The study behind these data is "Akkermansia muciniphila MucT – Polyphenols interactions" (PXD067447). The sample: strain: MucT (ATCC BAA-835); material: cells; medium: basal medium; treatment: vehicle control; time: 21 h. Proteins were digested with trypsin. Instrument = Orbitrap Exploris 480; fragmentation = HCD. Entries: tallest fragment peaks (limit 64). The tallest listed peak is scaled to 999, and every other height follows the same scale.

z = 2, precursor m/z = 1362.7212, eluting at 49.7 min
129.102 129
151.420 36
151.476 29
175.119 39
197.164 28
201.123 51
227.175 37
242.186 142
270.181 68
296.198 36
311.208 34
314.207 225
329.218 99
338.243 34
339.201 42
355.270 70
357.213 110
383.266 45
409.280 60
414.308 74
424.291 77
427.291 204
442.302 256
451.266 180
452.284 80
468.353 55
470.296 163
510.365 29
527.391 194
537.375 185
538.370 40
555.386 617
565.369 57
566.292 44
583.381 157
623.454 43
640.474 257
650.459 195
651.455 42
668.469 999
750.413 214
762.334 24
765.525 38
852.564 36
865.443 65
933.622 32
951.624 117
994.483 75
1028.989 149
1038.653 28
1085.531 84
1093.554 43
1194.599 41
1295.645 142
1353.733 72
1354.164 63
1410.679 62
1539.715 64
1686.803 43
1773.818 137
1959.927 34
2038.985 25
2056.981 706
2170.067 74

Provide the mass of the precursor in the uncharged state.
2723.428 Da [(m/z − 1.00728) × 2].

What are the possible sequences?
LKSIIIPSVSFEDTTVEDAIDYLR
Certainty: firm, 99%
Other candidates: n/a

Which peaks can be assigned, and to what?
y1 (175.119); int SI (201.123); int II (227.175); b2 (242.186); int SII-H2O (296.198); b3-H2O (311.208); int SII (314.207); b3 (329.218); a4 (414.308); b4-H2O (424.291); int SIII (427.291); b4 (442.302); y3 (451.266); a5 (527.391); b5-H2O (537.375); b5 (555.386); y4 (566.292); a6 (640.474); b6-H2O (650.459); b6 (668.469); y6 (750.413); b7 (765.525); b8 (852.564); y7 (865.443); b9-H2O (933.622); b9 (951.624); y8 (994.483); y18++ (1028.989); b10 (1038.653); y19++ (1085.531); y9 (1093.554); y10 (1194.599); y11 (1295.645); y12 (1410.679); y13 (1539.715); y14 (1686.803); y15 (1773.818); y17 (1959.927); y18 (2056.981); y19 (2170.067)